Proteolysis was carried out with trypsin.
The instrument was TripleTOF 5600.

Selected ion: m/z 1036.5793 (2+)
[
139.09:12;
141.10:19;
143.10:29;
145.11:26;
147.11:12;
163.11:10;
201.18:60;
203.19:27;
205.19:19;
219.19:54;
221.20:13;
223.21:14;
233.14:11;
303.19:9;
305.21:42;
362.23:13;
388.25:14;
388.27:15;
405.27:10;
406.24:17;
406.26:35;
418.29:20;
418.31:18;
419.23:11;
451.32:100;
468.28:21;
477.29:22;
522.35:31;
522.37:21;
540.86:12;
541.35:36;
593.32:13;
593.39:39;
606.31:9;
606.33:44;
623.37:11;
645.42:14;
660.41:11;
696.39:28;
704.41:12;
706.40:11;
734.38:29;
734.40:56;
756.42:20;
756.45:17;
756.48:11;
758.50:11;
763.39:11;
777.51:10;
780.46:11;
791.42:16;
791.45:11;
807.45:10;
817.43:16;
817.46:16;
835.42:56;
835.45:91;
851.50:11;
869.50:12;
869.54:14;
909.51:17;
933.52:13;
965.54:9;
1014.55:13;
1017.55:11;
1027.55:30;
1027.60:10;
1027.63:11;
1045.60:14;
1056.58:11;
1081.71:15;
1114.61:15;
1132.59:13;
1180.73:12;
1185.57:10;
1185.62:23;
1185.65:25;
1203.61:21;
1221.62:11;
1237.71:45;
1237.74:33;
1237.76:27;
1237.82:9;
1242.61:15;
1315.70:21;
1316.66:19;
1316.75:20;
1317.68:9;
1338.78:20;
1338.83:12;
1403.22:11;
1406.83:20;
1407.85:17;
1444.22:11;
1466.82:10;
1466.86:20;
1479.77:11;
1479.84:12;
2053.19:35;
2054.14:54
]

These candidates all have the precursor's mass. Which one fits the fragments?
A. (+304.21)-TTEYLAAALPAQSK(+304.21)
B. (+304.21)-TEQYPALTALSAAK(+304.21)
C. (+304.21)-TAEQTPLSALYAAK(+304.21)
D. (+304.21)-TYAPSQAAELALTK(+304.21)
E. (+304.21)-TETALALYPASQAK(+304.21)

Answer C: (+304.21)-TAEQTPLSALYAAK(+304.21). Match counts for b and y ions: 2 for A, 5 for B, 18 for C, 2 for D and 3 for E.

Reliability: confident
Peaks accounted for:
- 305.21: tag ion
- 406.26: b1
- 451.32: y1
- 477.29: b2
- 522.35: y2
- 593.39: y3
- 606.33: b3
- 706.40: a4
- 734.40: b4
- 756.45: y4
- 807.45: a5
- 817.43: b5-H2O
- 835.45: b5
- 869.54: y5
- 1027.60: y7
- 1045.60: b7
- 1114.61: b8-H2O
- 1132.59: b8
- 1185.65: b9-H2O
- 1237.74: y9
- 1316.75: b10
- 1338.78: y10
- 1466.86: y11
- 1479.77: b11